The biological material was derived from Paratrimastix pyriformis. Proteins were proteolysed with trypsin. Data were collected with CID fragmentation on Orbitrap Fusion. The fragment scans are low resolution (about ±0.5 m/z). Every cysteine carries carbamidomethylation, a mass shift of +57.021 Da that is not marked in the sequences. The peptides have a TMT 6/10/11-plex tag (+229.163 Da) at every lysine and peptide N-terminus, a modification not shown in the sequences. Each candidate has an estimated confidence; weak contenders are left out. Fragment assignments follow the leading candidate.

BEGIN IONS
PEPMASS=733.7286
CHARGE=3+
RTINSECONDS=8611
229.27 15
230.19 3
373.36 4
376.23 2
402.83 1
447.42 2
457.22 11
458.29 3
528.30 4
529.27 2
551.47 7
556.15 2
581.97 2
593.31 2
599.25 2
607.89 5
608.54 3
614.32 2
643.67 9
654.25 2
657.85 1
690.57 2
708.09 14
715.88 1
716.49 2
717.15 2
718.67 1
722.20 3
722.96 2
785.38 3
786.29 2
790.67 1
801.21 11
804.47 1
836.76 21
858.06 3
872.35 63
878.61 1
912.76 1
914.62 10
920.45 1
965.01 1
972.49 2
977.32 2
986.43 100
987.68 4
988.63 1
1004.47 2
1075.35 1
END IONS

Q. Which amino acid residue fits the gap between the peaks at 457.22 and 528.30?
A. Delta = 71.08; match: alanine (A) (residue mass 71.04).

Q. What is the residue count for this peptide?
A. Its length is 19 residues.

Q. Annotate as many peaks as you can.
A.
y2	229.27
y4	457.22
y5	528.30
y8	785.38
y9	914.62
b3	593.31
b8^2+	551.47
b9^2+	607.89
b10^2+	643.67
b11^2+	708.09
b13^2+	801.21
b14^2+	836.76
b15^2+	872.35
b17^2+	986.43
y4 iso1	458.29
y5 iso1	529.27
y8 iso1	786.29

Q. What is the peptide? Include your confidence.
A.
1. HLLPNPAELAEGEAAPMPL (almost certain)

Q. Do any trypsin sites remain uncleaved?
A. Missed sites: 0.

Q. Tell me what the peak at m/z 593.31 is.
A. For m/z 593.31, the assignment is b3: the first 3 residues (HLL), charge 1+.